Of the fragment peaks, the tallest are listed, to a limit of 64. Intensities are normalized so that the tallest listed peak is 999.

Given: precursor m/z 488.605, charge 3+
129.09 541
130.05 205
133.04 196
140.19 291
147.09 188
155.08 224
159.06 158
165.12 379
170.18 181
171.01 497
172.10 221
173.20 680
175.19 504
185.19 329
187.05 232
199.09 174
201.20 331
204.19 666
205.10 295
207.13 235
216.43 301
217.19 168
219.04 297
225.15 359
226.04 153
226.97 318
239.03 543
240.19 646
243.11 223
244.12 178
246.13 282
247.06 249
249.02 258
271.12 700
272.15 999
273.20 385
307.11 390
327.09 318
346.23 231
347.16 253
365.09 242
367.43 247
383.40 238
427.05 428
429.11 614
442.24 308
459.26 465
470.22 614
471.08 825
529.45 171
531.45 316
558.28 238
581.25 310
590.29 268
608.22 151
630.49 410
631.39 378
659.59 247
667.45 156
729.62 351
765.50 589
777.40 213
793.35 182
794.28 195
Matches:
#1 SQIHDIVLVGGST(-h2o)R [leaning]
#2 SQIHDIVLVGGS(-h2o)TR [doubtful]
From protein: Heat shock cognate 71 kDa protein (HSPA8, P11142)
Residues: 329-342
Species: Homo sapiens
Peak labels, assuming the first: y1 at 175.19; y5 at 459.26; b5 at 581.25; y9²⁺ at 442.24; y6 at 558.28; b7 at 793.35; b2-NH3 at 199.09

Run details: Species sampled: Homo sapiens. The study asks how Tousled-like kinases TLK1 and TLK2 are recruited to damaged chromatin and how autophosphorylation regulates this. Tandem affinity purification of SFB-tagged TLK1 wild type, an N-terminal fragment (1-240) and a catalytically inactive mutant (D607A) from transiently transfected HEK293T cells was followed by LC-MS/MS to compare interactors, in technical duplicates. Sample conditions: strain: HEK293T; material: cells; treatment: tandem affinity purification with SFB-TLK1 bait; extract: streptavidin and S-protein affinity purified complexes. Peptides were generated by digestion with trypsin. Acquired on Orbitrap Fusion Lumos. MS2 resolution: low (0.5 m/z tolerance).